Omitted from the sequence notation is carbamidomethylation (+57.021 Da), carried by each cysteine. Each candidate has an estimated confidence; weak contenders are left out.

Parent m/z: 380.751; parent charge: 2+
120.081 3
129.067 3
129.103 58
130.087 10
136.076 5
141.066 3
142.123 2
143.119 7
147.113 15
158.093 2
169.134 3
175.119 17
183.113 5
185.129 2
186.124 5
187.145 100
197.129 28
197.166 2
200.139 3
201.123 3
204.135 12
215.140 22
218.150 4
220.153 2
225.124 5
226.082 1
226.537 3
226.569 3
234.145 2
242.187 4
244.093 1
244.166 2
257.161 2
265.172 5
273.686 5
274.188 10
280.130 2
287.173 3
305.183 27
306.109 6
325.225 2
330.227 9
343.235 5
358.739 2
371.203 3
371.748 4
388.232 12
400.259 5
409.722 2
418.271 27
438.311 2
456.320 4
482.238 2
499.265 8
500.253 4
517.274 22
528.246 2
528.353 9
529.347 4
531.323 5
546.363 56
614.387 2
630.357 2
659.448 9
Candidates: {"TLKLTGK": "good, 95%"}
Modifications: none
Monoisotopic mass: 759.4854 Da
Share of listed intensity explained: 72%
Bond coverage: 6 of 6
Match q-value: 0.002
From protein: 5'-nucleotidase/2',3'-cyclic phosphodiesterase-like hydrolase (Ferpe_1001, H9UC67)
Species: Fervidobacterium pennivorans
Precursor neutral mass: 759.487 Da
Interpreted peaks: 187.145 (a2); 129.103 (y1-H2O); 546.363 (y5); 197.129 (b2-H2O); 305.183 (y3); 418.271 (y4); 215.140 (b2); 147.113 (y1); 204.135 (y2); 130.087 (y1-NH3); 330.227 (y6++); 528.353 (y5-H2O); 659.448 (y6); 273.686 (y5++); 400.259 (y4-H2O); 265.172 (y5-NH3++); 186.124 (y2-H2O); 343.235 (b3); 242.187 (int. LK); 456.320 (b4); 371.748 (precursor-H2O++); 201.123 (y4-NH3++); 287.173 (y3-H2O); 325.225 (b3-H2O); 438.311 (b4-H2O); 614.387 (b6)

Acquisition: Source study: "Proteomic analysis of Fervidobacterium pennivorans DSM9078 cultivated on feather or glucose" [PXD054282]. Origin (species): Fervidobacterium pennivorans DSM 9078. The sample: strain: DSM 9078; genome: CP003260. Proteins were subjected to digestion with trypsin. Spectra from Orbitrap Exploris 480.